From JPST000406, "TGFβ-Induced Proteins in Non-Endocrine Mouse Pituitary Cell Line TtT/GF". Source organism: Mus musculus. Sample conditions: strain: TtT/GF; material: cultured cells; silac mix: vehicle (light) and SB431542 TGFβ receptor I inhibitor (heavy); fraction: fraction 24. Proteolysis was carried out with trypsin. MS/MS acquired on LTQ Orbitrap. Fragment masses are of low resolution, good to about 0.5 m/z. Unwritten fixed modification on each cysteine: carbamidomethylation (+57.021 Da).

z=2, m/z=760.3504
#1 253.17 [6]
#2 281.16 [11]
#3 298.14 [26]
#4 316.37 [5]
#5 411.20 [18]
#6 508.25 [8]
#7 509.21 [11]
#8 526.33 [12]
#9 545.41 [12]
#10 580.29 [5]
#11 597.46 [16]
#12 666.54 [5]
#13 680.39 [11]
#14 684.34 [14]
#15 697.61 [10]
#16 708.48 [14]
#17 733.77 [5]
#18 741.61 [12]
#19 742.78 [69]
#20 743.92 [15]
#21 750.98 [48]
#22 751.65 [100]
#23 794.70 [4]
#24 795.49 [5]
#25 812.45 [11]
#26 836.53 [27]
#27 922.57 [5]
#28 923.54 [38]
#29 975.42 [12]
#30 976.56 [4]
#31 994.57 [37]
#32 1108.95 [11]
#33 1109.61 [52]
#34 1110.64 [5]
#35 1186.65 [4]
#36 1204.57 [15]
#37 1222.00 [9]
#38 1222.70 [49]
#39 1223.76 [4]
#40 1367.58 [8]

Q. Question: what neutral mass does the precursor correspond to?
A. Neutral mass = 2 × (m/z − 1.00728) = 1518.686 Da.

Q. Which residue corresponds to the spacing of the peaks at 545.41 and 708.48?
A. With a residue mass of 163.06, tyrosine (Y) matches the gap of 163.07.

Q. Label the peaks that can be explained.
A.
y2: 316.37
y4: 545.41
y5: 708.48
y7: 836.53
y8: 923.54
y9: 994.57
y10: 1109.61
y11: 1222.70
y12++: 680.39
b2: 298.14
b3: 411.20
b4: 526.33
b5: 597.46
b6: 684.34
b8: 812.45
b9: 975.42
b11: 1204.57
b12: 1367.58
b2-NH3: 281.16
b4-H2O: 508.25
b5-NH3: 580.29
b6-H2O: 666.54
b8-NH3: 795.49
b11-H2O: 1186.65
precursor-H2O++: 751.65
y10 M+1: 1110.64
y11 M+1: 1223.76

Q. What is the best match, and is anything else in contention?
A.
1) CHLDASGAYTQYK[Label:13C(6)]: 99%

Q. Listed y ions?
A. y2, y4, y5, y7, y8, y9, y10, y11 and y12.